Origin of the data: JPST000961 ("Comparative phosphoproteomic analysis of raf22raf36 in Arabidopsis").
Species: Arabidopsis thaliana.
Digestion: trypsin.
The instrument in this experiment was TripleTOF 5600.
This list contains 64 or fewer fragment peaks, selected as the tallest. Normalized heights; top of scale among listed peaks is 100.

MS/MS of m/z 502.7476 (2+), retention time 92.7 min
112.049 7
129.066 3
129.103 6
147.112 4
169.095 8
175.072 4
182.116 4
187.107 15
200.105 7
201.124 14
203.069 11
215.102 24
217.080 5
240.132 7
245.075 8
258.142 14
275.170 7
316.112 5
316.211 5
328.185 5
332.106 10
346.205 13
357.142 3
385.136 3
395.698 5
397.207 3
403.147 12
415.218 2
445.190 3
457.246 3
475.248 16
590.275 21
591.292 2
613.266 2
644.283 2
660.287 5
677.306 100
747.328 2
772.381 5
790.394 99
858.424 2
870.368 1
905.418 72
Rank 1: VDISDEAQK
Estimated confidence: confident
Monoisotopic mass: 1003.4822 Da
Precursor mass error: -1.5 ppm
Matched intensity: 86%
Marked peaks: 129.10 is y1-18 | 147.11 is y1 | 187.11 is a2 | 201.12 is int. IS | 215.10 is b2 | 217.08 is int. DE-28 | 245.08 is int. DE | 258.14 is y2-17 | 275.17 is y2 | 316.11 is int. DEA | 328.19 is b3 | 332.11 is int. SDE | 346.21 is y3 | 395.70 is y7^2+ | 397.21 is b4-18 | 403.15 is int. SDEA | 415.22 is b4 | 445.19 is int. ISDE | 475.25 is y4 | 590.28 is y5 | 677.31 is y6 | 772.38 is y7-18 | 790.39 is y7 | 905.42 is y8